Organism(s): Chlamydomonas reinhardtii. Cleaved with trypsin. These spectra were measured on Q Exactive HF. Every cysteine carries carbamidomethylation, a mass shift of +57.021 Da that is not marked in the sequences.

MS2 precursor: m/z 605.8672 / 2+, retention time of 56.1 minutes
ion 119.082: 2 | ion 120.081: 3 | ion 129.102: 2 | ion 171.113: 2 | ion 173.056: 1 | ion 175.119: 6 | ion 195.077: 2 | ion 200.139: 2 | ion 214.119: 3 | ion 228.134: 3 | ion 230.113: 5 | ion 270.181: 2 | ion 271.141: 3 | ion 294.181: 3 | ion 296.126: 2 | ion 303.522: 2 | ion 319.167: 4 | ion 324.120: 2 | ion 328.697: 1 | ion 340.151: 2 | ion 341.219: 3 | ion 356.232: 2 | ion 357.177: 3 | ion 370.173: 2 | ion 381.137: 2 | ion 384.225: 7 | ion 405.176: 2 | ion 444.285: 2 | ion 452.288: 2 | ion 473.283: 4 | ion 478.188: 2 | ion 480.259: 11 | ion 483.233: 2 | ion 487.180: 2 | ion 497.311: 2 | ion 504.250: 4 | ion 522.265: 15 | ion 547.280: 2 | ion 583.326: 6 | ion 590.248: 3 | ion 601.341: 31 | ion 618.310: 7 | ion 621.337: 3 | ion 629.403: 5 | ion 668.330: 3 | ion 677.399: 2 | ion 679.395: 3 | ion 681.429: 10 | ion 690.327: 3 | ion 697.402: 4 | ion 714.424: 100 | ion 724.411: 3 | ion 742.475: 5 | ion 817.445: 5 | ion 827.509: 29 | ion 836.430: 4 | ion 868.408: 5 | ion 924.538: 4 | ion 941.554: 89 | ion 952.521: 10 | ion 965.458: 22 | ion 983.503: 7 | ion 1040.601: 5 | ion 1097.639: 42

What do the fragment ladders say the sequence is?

Converting the precursor at m/z 605.8672 (2+) to neutral mass gives 1209.720 Da.

The y-ion series, read from the C-terminus, with a start of 19.018 (water plus a proton):
y1 175.119: +156.101 = R
y ion 473.283: +298.164 = a gap, not read here
y ion 601.341: +128.058 = Q
y ion 714.424: +113.083 = L/I
y ion 827.509: +113.085 = L/I
y ion 941.554: +114.045 = N
y ion 1097.639: +156.085 = a gap, perhaps R, or G + V
How far from the last y ion to MH+? 113.09 = L/I

b ions read from the N-terminal end; the starting point is a proton (1.007):
b2 171.113: +170.106 = a gap, perhaps A + V, or G + L/I
b3 270.181: +99.068 = V
b4 384.225: +114.044 = N
b5 497.311: +113.086 = L/I

Given the precursor mass, the b ion at 171.113 and the y ion at 1097.639 break bonds that are 57.02 apart: G

These singly charged ions give only part of the sequence: LGVNLLQ{298.164}R. L is written for L/I.

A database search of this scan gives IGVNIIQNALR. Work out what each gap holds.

298.164 Da is NAL, whose residues add up to 298.164.
The peptide's calculated mass is 1209.719 Da.

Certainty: 99%
Ions assigned:
b2	171.113
y1	175.119
int. NI-CO	200.139
int. VN	214.119
int. NI	228.134
b3	270.181
int. GVN	271.141
int. NII	341.219
b4	384.225
y4	473.283
b5	497.311
y5	601.341
y6-NH3	697.402
y6	714.424
y7	827.509
y8	941.554
y10	1097.639
Probably mixed in: DGALELTFPAEVCPHR, charge 3, m/z 604.63; its peaks: b2 173.056, b4 357.177, y5 668.330, y7 868.408, y8 965.458